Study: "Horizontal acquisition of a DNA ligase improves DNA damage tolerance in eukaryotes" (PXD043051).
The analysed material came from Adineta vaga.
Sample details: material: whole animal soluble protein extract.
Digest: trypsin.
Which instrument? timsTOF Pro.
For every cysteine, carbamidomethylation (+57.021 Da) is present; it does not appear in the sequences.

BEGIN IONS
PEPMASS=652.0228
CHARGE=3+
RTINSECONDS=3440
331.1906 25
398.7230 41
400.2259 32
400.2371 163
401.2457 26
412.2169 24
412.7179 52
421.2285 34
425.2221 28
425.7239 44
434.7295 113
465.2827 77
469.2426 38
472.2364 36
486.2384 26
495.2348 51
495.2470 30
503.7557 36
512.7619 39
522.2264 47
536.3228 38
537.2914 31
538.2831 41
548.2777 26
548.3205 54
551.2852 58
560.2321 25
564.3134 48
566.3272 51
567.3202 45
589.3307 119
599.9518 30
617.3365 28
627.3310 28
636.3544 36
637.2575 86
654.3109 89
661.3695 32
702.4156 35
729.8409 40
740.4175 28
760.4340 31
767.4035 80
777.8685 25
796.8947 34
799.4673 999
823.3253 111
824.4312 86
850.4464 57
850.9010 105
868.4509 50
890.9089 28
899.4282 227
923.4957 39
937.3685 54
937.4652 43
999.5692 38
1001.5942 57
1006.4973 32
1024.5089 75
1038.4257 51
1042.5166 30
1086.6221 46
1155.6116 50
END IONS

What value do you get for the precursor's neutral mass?
Subtract 1.00728 from the m/z and multiply the result by 3: 1953.047 Da.

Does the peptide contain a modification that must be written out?
None to report.

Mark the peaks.
y5 589.3307, y6 +I 702.4156, y7 +P 799.4673, y7 2+ 400.2371, y10 +SSL 1086.6221, b4 465.2827, b5 +T 566.3272, b7 +SN 767.4035, b8 +T 868.4509, b8 2+ 434.7295, b10 +SS 1042.5166, b11 +L 1155.6116, b5-H2O 548.3205, b8-H2O 850.4464, b8-H2O 2+ 425.7239, b9-H2O 937.4652, b9-H2O 2+ 469.2426, b10-H2O 1024.5089, b10-H2O 2+ 512.7619

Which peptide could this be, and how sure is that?
HTILTSNTSSLPITEIAR
Probability: 0.99

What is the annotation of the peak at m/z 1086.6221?
The ion y10 accounts for m/z 1086.6221: the last 10 residues (SSLPITEIAR), charge 1+.